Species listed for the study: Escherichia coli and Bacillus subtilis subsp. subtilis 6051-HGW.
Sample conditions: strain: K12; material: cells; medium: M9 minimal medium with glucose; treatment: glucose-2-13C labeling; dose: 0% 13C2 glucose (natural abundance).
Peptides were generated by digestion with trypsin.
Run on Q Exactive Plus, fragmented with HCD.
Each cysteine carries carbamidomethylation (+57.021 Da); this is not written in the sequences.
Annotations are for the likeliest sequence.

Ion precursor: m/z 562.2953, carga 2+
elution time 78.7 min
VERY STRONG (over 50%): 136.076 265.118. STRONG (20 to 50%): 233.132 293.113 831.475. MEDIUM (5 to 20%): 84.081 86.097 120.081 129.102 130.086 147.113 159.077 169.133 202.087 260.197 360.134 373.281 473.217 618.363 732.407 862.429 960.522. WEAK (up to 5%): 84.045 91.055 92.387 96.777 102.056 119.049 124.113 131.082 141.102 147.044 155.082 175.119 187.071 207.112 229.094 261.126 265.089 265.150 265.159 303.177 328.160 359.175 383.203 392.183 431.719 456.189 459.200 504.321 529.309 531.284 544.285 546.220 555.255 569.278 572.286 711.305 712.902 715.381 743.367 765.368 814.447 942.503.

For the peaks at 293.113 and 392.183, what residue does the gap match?
The residue matching the gap of 99.070 is valine (V), residue mass 99.068.

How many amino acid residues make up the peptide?
Length: 9 residues.

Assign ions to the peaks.
147.113 is y1 +K, 260.197 is y2 +L, 373.281 is y3 +L, 504.321 is y4 +M, 618.363 is y5 +N, 732.407 is y6 +N, 831.475 is y7 +V, 960.522 is y8 +E, 293.113 is b2 +YE, 392.183 is b3 +V, 129.102 is y1-H2O, 130.086 is y1-NH3, 715.381 is y6-NH3, 814.447 is y7-NH3, 942.503 is y8-H2O, 265.118 is a2, 229.094 is internal NN, 328.160 is internal VNN, 359.175 is internal NML, 360.134 is internal NNM, 459.200 is internal VNNM, 473.217 is internal NNML, 84.045 is imm(E-H2O), 84.081 is imm(K-NH3), 86.097 is imm(L/I), 102.056 is imm(E), 136.076 is imm(Y)

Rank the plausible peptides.
YEVNNMLLK [almost certain]

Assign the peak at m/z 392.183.
m/z 392.183 = b3; the first 3 residues (YEV), charge 1+.

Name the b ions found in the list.
b2 and b3.

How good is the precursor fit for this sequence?
Compared with the calculated m/z (562.2944), the error amounts to +1.5 ppm.